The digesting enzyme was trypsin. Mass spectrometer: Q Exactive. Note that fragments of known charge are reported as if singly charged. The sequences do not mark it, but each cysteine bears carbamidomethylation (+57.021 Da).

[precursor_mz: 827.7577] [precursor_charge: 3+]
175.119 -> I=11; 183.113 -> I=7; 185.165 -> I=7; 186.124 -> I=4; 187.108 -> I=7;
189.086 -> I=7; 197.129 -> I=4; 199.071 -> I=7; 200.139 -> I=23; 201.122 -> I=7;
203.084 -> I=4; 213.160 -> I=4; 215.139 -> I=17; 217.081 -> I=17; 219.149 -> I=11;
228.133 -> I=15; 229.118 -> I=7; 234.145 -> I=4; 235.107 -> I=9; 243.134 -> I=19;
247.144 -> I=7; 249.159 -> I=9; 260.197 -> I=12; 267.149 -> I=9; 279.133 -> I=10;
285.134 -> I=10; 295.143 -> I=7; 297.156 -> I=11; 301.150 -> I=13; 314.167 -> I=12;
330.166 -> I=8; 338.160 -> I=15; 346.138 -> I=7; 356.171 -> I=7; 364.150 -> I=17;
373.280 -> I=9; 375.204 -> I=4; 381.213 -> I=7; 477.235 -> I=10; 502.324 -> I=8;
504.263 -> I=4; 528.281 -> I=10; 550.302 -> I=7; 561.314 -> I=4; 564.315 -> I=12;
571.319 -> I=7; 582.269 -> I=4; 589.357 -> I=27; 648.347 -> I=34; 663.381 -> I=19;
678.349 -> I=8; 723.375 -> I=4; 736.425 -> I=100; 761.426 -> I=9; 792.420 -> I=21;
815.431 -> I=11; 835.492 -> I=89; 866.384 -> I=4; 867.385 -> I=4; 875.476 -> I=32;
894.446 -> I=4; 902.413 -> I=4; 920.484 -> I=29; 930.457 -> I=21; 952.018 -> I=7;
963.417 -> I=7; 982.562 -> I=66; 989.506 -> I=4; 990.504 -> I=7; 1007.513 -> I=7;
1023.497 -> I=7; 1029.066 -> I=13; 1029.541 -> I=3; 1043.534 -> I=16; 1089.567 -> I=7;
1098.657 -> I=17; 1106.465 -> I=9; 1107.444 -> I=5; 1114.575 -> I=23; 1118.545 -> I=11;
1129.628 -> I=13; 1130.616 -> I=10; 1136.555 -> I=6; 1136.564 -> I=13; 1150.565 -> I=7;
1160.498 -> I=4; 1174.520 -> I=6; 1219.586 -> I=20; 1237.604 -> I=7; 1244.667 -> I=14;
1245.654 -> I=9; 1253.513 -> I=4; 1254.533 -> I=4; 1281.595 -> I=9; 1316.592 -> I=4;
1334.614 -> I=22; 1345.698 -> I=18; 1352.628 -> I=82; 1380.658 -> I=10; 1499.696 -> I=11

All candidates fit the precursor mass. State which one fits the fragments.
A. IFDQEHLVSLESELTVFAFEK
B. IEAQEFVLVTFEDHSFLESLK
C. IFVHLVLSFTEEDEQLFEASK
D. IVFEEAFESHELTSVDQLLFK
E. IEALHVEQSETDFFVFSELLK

Choice E, IEALHVEQSETDFFVFSELLK.

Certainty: 0.99
Annotated peaks:
260.197 → y2 +LK
373.280 → y3 +L
502.324 → y4 +E
589.357 → y5 +S
736.425 → y6 +F
835.492 → y7 +V
982.562 → y8 +F
1129.628 → y9 +F
1244.667 → y10 +D
1345.698 → y11 +T
243.134 → b2 +IE
314.167 → b3 +A
564.315 → b5 +LH
663.381 → b6 +V
792.420 → b7 +E
920.484 → b8 +Q
1007.513 → b9 +S
504.263 → b9^2
1136.555 → b10 +E
1237.604 → b11 +T
1352.628 → b12 +D
1499.696 → b13 +F
989.506 → b9-H2O
1118.545 → b10-H2O
1219.586 → b11-H2O
1334.614 → b12-H2O
215.139 → a2
189.086 → internal-SE-CO
199.071 → internal-SE-H2O
201.122 → internal-VE-CO
217.081 → internal-SE
219.149 → internal-FV-CO
229.118 → internal-VE
235.107 → internal-FS
247.144 → internal-FV
267.149 → internal-FF-CO
295.143 → internal-FF
330.166 → internal-SEL
346.138 → internal-TDF-H2O
364.150 → internal-TDF
477.235 → internal-FSEL